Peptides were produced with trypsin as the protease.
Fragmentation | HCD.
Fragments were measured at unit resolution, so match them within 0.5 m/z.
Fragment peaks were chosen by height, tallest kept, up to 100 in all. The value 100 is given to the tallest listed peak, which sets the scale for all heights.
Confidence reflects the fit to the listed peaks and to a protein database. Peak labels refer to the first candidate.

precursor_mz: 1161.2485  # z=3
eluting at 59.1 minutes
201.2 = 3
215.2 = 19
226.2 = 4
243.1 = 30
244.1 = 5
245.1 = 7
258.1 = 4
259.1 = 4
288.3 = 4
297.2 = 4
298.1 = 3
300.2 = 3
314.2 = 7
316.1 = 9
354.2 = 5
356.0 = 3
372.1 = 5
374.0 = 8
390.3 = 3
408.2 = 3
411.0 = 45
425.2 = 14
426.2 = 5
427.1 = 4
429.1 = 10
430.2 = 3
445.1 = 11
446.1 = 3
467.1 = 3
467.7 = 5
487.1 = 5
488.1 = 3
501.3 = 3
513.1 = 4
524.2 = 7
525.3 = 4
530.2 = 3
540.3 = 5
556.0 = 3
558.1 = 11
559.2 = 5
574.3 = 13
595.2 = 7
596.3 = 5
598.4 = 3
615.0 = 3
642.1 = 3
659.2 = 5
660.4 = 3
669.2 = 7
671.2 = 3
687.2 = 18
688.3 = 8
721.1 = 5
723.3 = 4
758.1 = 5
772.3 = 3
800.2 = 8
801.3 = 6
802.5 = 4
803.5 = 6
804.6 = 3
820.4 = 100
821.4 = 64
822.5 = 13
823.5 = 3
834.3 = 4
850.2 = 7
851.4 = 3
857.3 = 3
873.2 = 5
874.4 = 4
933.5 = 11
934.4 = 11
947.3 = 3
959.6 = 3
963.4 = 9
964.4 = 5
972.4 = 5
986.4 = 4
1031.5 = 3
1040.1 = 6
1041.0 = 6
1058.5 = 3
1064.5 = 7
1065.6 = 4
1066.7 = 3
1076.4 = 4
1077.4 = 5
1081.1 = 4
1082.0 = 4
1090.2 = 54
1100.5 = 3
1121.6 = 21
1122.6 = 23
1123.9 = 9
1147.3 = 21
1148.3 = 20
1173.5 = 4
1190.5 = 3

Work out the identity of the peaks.
288.3: y2 +IR, 425.2: y3 +H, 524.2: y4 +V, 723.3: y6 +QA, 820.4: y7 +P, 933.5: y8 +I, 1064.5: y9 +M, 1121.6: y10 +G, 1147.3: y20++, 1123.9: y29+++, 243.1: b2 +IE, 314.2: b3 +A, 429.1: b4 +D, 558.1: b5 +E, 687.2: b6 +E, 800.2: b7 +L, 963.4: b8 +Y, 1076.4: b9 +L, 215.2: a2 or b4++, 411.0: b4-H2O or y7++, 426.2: y3 iso1, 430.2: b4 iso1, 559.2: b5 iso1, 688.3: b6 iso1, 821.4: y7 iso1, 964.4: b8 iso1, 1065.6: y9 iso1

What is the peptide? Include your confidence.
IEADEELYLIDVREDEEVAEGMIPQAVHIR
Est. probability: 99%
Competing matches: nothing close